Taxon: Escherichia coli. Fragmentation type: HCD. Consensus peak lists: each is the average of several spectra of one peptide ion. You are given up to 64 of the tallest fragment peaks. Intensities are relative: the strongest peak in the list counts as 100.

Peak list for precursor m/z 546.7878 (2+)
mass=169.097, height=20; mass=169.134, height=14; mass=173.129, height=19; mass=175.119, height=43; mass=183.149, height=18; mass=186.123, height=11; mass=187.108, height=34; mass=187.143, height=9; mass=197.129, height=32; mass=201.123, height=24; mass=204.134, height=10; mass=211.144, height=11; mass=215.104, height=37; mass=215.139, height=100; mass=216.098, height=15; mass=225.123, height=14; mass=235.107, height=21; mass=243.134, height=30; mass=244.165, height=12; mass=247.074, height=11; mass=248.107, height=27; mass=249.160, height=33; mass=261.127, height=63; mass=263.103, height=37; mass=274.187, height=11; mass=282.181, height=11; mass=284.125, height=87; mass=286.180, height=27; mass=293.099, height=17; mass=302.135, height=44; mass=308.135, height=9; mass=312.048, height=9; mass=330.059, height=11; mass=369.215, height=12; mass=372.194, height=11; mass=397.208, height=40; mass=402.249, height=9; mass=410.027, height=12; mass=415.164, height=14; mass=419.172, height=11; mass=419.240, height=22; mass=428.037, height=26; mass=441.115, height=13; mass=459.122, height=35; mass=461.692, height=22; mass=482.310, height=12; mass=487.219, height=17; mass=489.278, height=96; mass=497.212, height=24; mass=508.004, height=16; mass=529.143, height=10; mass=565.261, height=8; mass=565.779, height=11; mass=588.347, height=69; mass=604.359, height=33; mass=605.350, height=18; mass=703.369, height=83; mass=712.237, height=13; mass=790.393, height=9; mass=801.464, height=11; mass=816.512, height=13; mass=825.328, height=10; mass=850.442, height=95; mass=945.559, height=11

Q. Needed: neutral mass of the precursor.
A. Using (m/z − 1.00728) × 2, the mass is 1091.561 Da.

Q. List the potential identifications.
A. ELFDVSQVR, almost certain, 99%

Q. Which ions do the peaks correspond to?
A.
y1	175.119
a2	215.139
b2-H2O	225.123
b2	243.134
y2	274.187
internal DVS-H2O	284.125
internal DVS	302.135
b3-H2O	372.194
y3	402.249
b4-H2O	487.219
y4	489.278
y5	588.347
y6	703.369
y7	850.442

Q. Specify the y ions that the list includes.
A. y1, y2, y3, y4, y5, y6 and y7.

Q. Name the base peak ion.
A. Ion: a2. m/z: 215.139. Corresponds to the first 2 residues (EL), charge 1+, minus CO.

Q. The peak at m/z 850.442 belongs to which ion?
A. At m/z 850.442 the ion is y7, which denotes the last 7 residues (FDVSQVR), charge 1+.